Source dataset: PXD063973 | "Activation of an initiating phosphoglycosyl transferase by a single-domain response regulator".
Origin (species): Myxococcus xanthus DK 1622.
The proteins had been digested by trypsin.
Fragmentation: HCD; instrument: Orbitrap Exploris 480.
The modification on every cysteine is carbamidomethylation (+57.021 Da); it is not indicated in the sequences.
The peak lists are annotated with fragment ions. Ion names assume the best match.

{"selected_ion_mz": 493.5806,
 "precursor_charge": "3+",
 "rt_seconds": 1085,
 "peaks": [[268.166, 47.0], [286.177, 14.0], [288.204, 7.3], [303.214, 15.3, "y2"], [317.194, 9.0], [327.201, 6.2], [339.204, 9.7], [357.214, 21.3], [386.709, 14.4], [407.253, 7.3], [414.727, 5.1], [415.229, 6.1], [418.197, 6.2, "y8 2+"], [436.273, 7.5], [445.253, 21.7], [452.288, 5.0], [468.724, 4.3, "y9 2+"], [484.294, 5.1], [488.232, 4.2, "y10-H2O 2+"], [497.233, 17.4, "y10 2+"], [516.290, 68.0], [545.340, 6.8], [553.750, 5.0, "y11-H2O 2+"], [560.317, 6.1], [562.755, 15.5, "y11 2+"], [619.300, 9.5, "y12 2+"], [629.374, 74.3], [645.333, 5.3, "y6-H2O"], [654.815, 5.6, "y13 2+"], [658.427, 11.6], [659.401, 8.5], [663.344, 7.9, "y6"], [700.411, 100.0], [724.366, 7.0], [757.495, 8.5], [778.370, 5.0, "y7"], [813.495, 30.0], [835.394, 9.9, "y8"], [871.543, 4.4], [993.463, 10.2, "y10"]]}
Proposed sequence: GIALMGTGN[Deamidated]STGDKR
Estimated confidence: 99%
Modifications: deamidation on N9
Chemical formula: C59H103N19O23S
Theoretical neutral mass: 1477.7195 Da
Explained intensity: 19%
Bond coverage: 9 of 14
Source protein: Cell division protein FtsZ (ftsZ, Q1D0T7)
Position in protein: 221-235
Species: Myxococcus xanthus
Observed mass: 1477.720 Da